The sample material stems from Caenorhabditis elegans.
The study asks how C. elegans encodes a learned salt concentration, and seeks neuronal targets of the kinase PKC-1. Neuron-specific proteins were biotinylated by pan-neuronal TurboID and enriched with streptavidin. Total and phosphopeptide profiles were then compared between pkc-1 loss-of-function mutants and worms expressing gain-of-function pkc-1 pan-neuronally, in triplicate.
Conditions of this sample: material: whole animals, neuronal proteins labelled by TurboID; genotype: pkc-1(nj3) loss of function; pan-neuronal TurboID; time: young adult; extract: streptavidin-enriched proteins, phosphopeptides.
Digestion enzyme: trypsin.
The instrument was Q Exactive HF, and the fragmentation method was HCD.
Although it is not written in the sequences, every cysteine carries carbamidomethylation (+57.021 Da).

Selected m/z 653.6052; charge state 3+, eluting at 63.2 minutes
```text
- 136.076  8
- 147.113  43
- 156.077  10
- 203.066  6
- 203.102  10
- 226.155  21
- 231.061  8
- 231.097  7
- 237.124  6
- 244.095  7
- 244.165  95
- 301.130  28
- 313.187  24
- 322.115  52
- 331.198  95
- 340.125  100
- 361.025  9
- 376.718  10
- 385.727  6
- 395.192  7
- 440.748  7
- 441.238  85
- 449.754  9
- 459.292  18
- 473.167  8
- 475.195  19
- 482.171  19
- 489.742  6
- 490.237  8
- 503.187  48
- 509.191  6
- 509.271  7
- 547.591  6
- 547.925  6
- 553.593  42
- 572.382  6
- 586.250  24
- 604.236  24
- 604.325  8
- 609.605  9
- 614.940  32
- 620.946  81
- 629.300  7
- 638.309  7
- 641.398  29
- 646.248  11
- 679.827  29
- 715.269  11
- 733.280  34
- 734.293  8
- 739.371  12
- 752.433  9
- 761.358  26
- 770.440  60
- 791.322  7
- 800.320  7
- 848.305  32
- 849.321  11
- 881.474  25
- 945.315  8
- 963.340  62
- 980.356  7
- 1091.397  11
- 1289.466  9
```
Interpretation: SDHYTEDDQES[Phospho]LKSPK
Estimated confidence: 99%
Mods: phosphorylation on S11
Molecular formula: C78H120N21O36P
Theoretical neutral mass: 1957.7942 Da
Precursor error: -0.2 ppm
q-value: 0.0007
Protein match: AO13 ankyrin (unc-44, Q17343)
Position in protein: 3937-3952
Neutral mass: 1957.794 Da
Stretches of unproven order: S1-D2
Fragment annotation: 147.113 -> y1, 244.165 -> y2, 331.198 -> y3, 459.292 -> y4, 572.382 -> y5, 739.371 -> y6, 586.250 -> y14 3+, 203.066 -> b2, 340.125 -> b3, 503.187 -> b4, 604.236 -> b5, 733.280 -> b6, 848.305 -> b7, 963.340 -> b8, 482.171 -> b8 2+, 1091.397 -> b9, 226.155 -> y2-H2O, 313.187 -> y3-H2O, 641.398 -> y6-H3PO4, 770.440 -> y7-H3PO4, 385.727 -> y7-H3PO4 2+, 449.754 -> y8-H3PO4 2+, 489.742 -> y8-H2O 2+, 629.300 -> y11-H3PO4 2+, 679.827 -> y12-H3PO4 2+, 761.358 -> y13-H3PO4 2+, 322.115 -> b3-H2O, 715.269 -> b6-H2O, 945.315 -> b8-H2O, 473.167 -> b8-H2O 2+, 1289.466 -> b11-H3PO4, 849.321 -> b14-H2O 2+, 475.195 -> a4, 620.946 -> parent-H3PO4 3+, 203.102 -> int(TE-CO), 231.061 -> int(DD), 231.097 -> int(TE), 244.095 -> int(DQ), 301.130 -> int(HY), 509.191 -> int(YTED), 136.076 -> Imm-Y